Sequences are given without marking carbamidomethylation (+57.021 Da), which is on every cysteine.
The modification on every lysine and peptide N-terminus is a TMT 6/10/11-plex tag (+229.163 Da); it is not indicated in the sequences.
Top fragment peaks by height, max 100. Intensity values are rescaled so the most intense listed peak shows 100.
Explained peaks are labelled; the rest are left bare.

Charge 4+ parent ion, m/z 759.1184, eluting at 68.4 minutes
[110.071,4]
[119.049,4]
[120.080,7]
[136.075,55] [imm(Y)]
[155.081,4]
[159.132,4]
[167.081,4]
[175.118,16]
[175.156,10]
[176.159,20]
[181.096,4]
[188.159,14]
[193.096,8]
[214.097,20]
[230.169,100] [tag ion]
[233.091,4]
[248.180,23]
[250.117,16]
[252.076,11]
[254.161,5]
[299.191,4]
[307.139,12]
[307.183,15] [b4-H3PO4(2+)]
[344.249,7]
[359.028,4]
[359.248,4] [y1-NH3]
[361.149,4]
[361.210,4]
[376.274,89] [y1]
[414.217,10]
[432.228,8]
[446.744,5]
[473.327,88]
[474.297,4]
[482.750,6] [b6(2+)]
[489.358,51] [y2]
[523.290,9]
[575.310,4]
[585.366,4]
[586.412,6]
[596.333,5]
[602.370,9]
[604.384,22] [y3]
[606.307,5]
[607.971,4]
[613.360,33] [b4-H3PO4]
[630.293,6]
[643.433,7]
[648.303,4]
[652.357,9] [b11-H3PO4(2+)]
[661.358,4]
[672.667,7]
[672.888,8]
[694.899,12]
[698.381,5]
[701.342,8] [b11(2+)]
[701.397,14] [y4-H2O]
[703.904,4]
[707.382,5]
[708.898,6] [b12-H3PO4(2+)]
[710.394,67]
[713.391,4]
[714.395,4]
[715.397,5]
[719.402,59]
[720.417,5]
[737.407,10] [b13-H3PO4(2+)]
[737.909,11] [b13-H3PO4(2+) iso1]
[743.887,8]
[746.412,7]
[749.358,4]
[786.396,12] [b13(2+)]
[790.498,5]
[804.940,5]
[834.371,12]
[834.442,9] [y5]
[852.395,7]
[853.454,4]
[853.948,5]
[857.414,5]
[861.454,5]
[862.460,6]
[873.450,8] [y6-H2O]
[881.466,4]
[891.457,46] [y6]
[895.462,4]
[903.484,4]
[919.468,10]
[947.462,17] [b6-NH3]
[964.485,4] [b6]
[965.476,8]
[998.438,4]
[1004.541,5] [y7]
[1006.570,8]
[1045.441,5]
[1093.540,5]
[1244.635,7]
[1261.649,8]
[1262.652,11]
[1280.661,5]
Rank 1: RGTS(ph)PRPPEGGLGYS(ph)QLGDDDLK (weak) / RGTS(ph)PRPPEGGLGY(ph)SQLGDDDLK (very weak)
The site of the modification is ambiguous.
Observed mass: 3032.444 Da

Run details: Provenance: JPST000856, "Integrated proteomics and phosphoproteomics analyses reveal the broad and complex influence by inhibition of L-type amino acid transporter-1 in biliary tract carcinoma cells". Source organism: Homo sapiens. The sample was digested using trypsin. Measured on Q Exactive.